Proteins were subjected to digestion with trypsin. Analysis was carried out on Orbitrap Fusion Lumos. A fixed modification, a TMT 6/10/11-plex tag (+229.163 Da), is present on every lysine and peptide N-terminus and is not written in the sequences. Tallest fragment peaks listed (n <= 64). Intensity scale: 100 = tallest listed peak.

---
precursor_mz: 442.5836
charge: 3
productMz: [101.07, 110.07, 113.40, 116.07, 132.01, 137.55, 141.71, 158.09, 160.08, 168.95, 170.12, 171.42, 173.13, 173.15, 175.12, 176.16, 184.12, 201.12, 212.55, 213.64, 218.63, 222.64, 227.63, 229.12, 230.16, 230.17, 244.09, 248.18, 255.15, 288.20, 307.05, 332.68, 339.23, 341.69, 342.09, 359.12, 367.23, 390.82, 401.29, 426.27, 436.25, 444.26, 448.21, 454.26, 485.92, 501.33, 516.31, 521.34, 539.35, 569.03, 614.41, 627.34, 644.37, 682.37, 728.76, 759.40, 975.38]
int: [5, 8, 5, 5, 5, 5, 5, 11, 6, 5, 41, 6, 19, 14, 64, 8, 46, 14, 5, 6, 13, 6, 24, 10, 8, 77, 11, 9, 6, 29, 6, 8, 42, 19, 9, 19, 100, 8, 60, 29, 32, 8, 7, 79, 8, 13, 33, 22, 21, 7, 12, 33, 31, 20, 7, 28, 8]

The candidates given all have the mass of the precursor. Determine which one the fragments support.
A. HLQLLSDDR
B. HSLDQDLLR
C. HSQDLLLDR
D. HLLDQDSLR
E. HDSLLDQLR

B, peptide HSLDQDLLR.

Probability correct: 99%
Labelled peaks:
- 101.07: Q immonium
- 110.07: H immonium
- 158.09: y1-17
- 173.13: internal-SL-28
- 175.12: y1
- 184.12: b1(2+)
- 201.12: internal-SL
- 218.63: b2-18(2+)
- 227.63: b2(2+)
- 229.12: internal-LD
- 230.17: cleaved tag
- 244.09: internal-DQ
- 288.20: y2
- 332.68: b4-18(2+)
- 339.23: a1
- 341.69: b4(2+)
- 359.12: internal-DQD
- 367.23: b1
- 401.29: y3
- 426.27: a2
- 436.25: b2-18
- 454.26: b2
- 516.31: y4
- 539.35: a3
- 627.34: y5-17
- 644.37: y5
- 682.37: b4
- 759.40: y6